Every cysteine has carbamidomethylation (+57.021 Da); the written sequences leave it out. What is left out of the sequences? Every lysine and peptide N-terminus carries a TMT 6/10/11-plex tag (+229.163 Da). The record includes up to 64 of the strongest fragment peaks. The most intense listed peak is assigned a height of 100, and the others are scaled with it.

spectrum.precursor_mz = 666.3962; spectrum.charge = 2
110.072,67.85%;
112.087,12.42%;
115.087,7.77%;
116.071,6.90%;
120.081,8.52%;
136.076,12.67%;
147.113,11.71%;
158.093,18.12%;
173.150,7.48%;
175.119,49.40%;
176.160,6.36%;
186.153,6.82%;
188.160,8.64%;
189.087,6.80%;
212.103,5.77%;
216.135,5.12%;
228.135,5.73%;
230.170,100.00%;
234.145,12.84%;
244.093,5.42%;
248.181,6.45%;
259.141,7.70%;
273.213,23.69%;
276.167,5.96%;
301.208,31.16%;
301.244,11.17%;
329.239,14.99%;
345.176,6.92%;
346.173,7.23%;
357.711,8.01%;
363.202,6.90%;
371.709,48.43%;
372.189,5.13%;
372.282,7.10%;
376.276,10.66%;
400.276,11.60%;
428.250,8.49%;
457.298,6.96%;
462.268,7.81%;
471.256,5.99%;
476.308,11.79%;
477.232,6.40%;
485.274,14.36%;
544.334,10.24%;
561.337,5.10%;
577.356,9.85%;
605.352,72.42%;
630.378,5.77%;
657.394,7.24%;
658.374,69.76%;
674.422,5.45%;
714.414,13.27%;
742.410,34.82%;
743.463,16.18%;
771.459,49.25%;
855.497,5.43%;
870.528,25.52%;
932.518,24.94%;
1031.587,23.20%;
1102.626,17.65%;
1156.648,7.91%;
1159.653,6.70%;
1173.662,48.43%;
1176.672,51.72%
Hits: {"AVGSNIVVSTR": 0.99}
Calculated mass: 1330.7772 Da
Share of listed intensity explained: 47%
Bond coverage: 10 of 10
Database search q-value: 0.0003
Neutral mass: 1330.778 Da
Matched peaks:
- 175.119: y1
- 276.167: y2
- 363.202: y3
- 462.268: y4
- 561.337: y5
- 674.422: y6
- 932.518: y9
- 1031.587: y10
- 301.208: b1
- 400.276: b2
- 457.298: b3
- 544.334: b4
- 658.374: b5
- 771.459: b6
- 870.528: b7
- 158.093: y1-NH3
- 259.141: y2-NH3
- 346.173: y3-NH3
- 273.213: a1
- 372.282: a2
- 630.378: a5
- 743.463: a6
- 657.394: precursor-H2O 2+
- 372.189: int(GSNI)
- 112.087: immonium R-NH3
- 230.170: tag ion

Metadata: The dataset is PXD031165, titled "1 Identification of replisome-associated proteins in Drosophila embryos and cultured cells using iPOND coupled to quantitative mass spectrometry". The sample material stems from Drosophila melanogaster. Proteolysis: trypsin. Peptides were fragmented with HCD.